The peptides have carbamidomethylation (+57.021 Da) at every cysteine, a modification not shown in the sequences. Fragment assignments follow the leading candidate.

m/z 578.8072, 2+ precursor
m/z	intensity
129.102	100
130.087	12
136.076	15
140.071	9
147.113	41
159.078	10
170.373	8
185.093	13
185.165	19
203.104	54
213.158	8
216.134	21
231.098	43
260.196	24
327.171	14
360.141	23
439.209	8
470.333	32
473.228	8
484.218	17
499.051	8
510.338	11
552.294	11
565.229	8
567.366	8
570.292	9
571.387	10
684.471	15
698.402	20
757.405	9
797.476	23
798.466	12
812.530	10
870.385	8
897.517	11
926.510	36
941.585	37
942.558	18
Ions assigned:
- y1-18, 129.102
- y1-17, 130.087
- y1, 147.113
- a2, 203.104
- b2, 231.098
- y2, 260.196
- b3, 360.141
- y4, 510.338
- y5, 567.366
- precursor-17(2+), 570.292
- y6, 698.402
- y7, 797.476
- y8, 926.510
Call: TEEVMGHILK 99%
PTMs: none; Share of listed intensity explained: 54%; Cleavages seen: 7 of 9; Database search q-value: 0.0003; Measured neutral mass: 1155.600 Da; Order taken from the database: T1-E2, H7-I8

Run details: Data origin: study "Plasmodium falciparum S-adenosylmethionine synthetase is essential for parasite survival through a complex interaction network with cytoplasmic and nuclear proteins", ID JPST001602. Recorded for this sample: organism: Plasmodium falciparum; strain: NF54; extract: streptavidin pull-down of biotinylated proteins; method: nanoLC-MS/MS Orbitrap Exploris 480 DDA positive mode. Peptides were generated by digestion with trypsin. The technique used to fragment the peptides was HCD.